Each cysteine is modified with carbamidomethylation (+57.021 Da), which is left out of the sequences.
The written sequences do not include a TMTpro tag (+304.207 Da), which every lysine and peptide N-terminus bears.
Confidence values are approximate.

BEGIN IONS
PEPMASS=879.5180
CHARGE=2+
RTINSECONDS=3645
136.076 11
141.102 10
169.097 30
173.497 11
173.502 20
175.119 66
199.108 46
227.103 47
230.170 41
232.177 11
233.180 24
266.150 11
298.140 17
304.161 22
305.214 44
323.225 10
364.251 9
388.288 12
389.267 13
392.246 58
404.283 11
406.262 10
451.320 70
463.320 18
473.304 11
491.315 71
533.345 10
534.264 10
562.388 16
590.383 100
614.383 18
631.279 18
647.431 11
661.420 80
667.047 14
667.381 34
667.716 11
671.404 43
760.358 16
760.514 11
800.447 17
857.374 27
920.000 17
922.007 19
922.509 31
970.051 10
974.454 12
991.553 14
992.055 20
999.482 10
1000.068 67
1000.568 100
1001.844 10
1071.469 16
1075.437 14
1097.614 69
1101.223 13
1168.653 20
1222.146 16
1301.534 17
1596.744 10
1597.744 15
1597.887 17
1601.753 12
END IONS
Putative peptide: SVVAPSLEGYK
Confidence: very strong, 99%
Modifications: only the fixed ones | Molecular formula: C68[13C]14H134N14[15N]4O23 | Calculated mass: 1757.0220 Da | Precursor error: -0.3 ppm | Bonds covered: 9 of 10 | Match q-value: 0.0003 | Residues the ladder does not order: S6-L7
Fragment matches: imm. Y (136.08), internal AP-28 (141.10), internal AP (169.10), tag ion (305.21), a1 (364.25), b1 (392.25), y1 (451.32), a2 (463.32), b2-18 (473.30), b2 (491.32), a3 (562.39), b3 (590.38), y2 (614.38), b4 (661.42), y3 (671.40), y4 (800.45), y6 (1000.57), y7 (1097.61), y8 (1168.65)

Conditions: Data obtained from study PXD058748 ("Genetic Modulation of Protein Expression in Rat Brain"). The sample under study is from Rattus norvegicus. Experimental condition: material: whole brain. Protease: trypsin. Fragmentation: HCD; instrument: Orbitrap Fusion.